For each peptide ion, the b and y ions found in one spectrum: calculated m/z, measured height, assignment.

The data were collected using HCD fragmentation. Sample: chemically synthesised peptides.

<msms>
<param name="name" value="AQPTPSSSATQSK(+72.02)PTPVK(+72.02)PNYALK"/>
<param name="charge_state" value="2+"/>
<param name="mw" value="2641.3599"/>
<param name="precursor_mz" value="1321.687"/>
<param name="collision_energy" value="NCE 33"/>
<m_z>200.103 705.393 905.509 1101.630 1299.731 1586.879</m_z>
<RelativeIntensity>17 100 29 54 94 14</RelativeIntensity>
<assignment>"b2" "y6" "y7" "y9" "y11" "y13"</assignment>
</msms>

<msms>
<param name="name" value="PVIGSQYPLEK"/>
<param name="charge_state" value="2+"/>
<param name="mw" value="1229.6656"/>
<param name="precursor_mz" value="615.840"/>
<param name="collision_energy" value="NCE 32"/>
<m_z>147.113 197.128 276.155 310.213 367.234 389.239 454.266 486.292 517.779 567.314 649.356 745.388 777.414 864.446 921.468 955.525 1034.552 1133.620</m_z>
<RelativeIntensity>13 100 11 15 3 5 6 75 2 2 8 5 2 14 48 1 63 10</RelativeIntensity>
<assignment>"y1" "b2" "y2" "b3" "b4" "y3" "b5" "y4" "y9++" "y10++" "y5" "b7" "y6" "y7" "y8" "b9" "y9" "y10"</assignment>
</msms>

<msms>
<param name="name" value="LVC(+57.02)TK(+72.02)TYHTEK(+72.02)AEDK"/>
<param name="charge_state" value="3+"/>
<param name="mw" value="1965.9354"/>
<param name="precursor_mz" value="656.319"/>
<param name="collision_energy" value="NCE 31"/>
<m_z>147.113 213.160 262.140 391.182 446.717 462.219 515.246 596.778 647.302 653.311 662.336 747.360 791.378 797.883 853.409 892.426 910.922 938.465 1029.485 1192.548 1293.596 1594.760</m_z>
<RelativeIntensity>43 100 71 13 2 40 10 10 34 8 26 47 20 88 5 39 1 1 38 23 33 1</RelativeIntensity>
<assignment>"y1" "b2" "y2" "y3" "y7++" "y4" "y8++" "y9++" "y10++" "b10++" "y5" "y11++" "y6" "y12++" "b13++" "y7" "b14++" "b7" "y8" "y9" "y10" "y12"</assignment>
</msms>

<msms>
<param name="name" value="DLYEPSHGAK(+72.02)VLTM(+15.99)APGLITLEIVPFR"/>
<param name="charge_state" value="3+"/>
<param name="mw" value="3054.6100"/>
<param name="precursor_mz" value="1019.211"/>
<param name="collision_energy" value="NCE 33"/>
<m_z>175.119 229.118 322.187 392.182 419.240 518.309 521.224 585.775 631.393 635.309 677.908 691.851 713.427 742.375 760.435 815.893 842.368 851.411 873.519 899.389 928.448 970.427 974.567 984.990 1087.651 1170.543 1200.735 1257.757 1269.611 1354.809 1382.695 1425.846 1483.743 1572.882 1630.778 1673.929 1701.815</m_z>
<RelativeIntensity>10 11 1 8 38 18 5 12 17 8 7 3 2 4 24 1 4 3 19 3 1 8 55 2 34 26 7 13 34 100 18 16 4 2 4 3 10</RelativeIntensity>
<assignment>"y1" "b2" "y2" "b3" "y3" "y4" "b4" "b10++" "y5" "b11++" "y12++" "b12++" "y13++" "b13++" "y6" "b14++" "b7" "b15++" "y7" "b8" "b17++" "b9" "y8" "b18++" "y9" "b10" "y10" "y11" "b11" "y12" "b12" "y13" "b13" "y14" "b14" "y15" "b15"</assignment>
</msms>

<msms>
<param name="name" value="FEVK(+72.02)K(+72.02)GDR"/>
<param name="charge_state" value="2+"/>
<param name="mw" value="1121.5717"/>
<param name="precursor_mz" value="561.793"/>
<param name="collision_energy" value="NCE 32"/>
<m_z>175.119 277.118 290.146 347.167 374.203 376.187 417.224 423.738 547.283 576.303 747.400 776.419 846.468 948.467 975.511</m_z>
<RelativeIntensity>38 100 6 47 8 5 1 10 54 4 39 1 46 1 7</RelativeIntensity>
<assignment>"y1" "b2" "y2" "y3" "y5++" "b3" "b6++" "y6++" "y4" "b4" "y5" "b5" "y6" "b7" "y7"</assignment>
</msms>

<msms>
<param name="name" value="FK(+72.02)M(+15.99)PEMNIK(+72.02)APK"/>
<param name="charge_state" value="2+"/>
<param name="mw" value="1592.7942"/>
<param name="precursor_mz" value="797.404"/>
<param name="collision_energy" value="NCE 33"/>
<m_z>147.113 244.166 315.203 348.192 495.227 515.319 550.294 623.812 628.403 742.446 873.486 1002.529 1099.582 1246.617 1279.606</m_z>
<RelativeIntensity>14 30 13 97 20 17 5 5 4 5 8 5 100 15 3</RelativeIntensity>
<assignment>"y1" "y2" "y3" "b2" "b3" "y4" "y9++" "y10++" "y5" "y6" "y7" "y8" "y9" "y10" "b9"</assignment>
</msms>